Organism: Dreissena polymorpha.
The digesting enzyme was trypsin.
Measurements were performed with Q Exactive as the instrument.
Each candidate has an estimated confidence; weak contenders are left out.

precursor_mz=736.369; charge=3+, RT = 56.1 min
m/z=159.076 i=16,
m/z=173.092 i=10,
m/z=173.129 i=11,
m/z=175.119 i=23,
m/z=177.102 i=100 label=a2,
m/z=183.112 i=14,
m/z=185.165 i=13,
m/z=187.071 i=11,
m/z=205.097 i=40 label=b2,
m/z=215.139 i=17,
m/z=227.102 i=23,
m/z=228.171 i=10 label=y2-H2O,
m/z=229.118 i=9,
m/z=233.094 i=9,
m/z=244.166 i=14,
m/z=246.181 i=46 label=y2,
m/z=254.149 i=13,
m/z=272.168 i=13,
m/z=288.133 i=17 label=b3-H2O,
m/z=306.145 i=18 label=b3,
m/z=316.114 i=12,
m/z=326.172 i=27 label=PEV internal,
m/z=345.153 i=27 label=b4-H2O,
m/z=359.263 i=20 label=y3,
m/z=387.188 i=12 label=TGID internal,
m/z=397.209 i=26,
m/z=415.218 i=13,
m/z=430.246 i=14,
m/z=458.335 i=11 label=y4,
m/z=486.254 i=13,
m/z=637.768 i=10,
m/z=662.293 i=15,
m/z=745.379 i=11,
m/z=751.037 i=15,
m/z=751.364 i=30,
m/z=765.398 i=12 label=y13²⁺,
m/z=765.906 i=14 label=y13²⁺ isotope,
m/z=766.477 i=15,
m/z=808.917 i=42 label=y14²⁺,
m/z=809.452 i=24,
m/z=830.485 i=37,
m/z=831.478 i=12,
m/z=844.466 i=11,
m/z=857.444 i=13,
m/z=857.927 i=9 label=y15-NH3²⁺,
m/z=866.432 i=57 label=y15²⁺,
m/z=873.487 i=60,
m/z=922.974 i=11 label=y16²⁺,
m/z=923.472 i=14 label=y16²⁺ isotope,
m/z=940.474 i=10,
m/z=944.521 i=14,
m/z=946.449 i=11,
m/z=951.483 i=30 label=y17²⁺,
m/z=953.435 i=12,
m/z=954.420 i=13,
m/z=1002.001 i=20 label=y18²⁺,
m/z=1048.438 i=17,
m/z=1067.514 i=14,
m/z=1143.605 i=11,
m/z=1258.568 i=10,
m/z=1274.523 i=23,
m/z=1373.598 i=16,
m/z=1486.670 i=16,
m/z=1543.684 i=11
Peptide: GFTGIDSGYERPENPEVIVK
Probability correct: 90%
Modifications: none; Molecular formula: C98H151N25O33; Matched intensity: 43%; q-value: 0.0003; Protein: Uncharacterized protein (DPMN_027140, A0A9D4LU75); Protein's organism: Dreissena polymorpha; Precursor neutral mass: 2206.085 Da